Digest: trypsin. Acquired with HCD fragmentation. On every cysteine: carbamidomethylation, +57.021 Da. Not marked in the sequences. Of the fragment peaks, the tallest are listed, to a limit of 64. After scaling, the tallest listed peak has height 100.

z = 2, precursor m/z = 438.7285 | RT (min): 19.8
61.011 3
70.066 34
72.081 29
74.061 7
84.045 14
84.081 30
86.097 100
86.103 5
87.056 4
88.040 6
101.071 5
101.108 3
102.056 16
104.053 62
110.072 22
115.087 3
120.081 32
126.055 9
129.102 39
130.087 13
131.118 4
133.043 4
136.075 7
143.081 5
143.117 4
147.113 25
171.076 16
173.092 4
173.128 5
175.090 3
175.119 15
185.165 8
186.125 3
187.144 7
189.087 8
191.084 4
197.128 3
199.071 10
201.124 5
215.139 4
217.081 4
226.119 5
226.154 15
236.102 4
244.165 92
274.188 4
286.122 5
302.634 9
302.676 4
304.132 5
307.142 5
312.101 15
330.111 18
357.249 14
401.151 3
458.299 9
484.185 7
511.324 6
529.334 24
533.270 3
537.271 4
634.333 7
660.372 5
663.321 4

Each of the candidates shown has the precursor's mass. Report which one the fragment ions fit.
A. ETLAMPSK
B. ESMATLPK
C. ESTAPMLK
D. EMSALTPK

Result: B, ESMATLPK.

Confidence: 0.99
Interpreted peaks: 70.066 immonium P; 74.061 immonium T; 84.045 immonium E-H2O; 84.081 immonium K-NH3; 86.097 immonium L/I; 101.108 immonium K; 102.056 a1; 104.053 immonium M; 129.102 y1-H2O; 130.087 y1-NH3; 147.113 y1; 173.092 int AT; 187.144 int TL-CO; 189.087 a2; 197.128 int TL-H2O; 199.071 b2-H2O; 215.139 int TL; 217.081 b2; 226.154 y2-H2O; 244.165 y2; 286.122 int MAT-H2O; 304.132 int MAT; 330.111 b3-H2O; 357.249 y3; 401.151 b4-H2O; 458.299 y4; 511.324 y5-H2O; 529.334 y5; 660.372 y6